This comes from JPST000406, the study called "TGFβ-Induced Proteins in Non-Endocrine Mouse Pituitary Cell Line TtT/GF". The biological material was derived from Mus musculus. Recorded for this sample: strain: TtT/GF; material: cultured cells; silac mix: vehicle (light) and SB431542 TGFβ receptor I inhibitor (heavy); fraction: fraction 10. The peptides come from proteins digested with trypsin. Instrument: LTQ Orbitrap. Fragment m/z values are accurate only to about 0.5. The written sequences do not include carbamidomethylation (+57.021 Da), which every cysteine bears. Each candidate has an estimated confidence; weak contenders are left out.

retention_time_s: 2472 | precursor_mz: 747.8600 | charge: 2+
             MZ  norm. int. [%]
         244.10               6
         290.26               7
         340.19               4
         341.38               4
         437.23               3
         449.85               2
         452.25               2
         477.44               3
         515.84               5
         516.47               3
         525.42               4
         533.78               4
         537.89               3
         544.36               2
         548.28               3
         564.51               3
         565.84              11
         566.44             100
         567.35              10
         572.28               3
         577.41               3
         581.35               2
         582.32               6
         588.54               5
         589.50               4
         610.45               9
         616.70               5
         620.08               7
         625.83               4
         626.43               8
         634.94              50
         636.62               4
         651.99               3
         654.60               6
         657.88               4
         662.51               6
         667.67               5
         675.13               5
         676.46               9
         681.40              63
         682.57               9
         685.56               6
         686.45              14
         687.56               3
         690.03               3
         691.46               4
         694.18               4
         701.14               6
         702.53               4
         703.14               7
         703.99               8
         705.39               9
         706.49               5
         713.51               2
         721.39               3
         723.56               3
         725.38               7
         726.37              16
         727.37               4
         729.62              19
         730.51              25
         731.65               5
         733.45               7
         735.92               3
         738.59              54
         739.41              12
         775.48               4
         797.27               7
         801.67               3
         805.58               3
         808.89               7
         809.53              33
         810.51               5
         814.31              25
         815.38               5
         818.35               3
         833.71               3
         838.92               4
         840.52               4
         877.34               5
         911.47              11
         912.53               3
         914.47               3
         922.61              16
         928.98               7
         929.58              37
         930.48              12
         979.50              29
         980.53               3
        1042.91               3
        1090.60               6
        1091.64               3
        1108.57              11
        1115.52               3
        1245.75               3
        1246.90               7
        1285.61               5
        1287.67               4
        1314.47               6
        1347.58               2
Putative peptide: LLCEGLQDPQCR(+6.02)
ID confidence: 0.99
Alternative assignments: none
Chemical formula: C54[13C]6H101N19O21S2
Calculated monoisotopic mass: 1493.7062 Da
Mass error: -0.5 ppm
Source protein: Ribonuclease inhibitor (Rnh1, Q91VI7)
Organism: Mus musculus
Peak assignments:
| m/z | ion |
|---|---|
| 341.38 | y2 |
| 452.25 | y3-NH3 |
| 516.47 | b4 |
| 566.44 | y4 |
| 567.35 | y4 isotope |
| 634.94 | y10++ |
| 681.40 | y5 |
| 682.57 | y5 isotope |
| 686.45 | b6 |
| 687.56 | b6 isotope |
| 738.59 | precursor-H2O++ |
| 809.53 | y6 |
| 810.51 | y6 isotope |
| 814.31 | b7 |
| 815.38 | b7 isotope |
| 911.47 | b8-H2O |
| 922.61 | y7 |
| 929.58 | b8 |
| 930.48 | b8 isotope |
| 979.50 | y8 |
| 980.53 | y8 isotope |
| 1090.60 | y9-H2O |
| 1108.57 | y9 |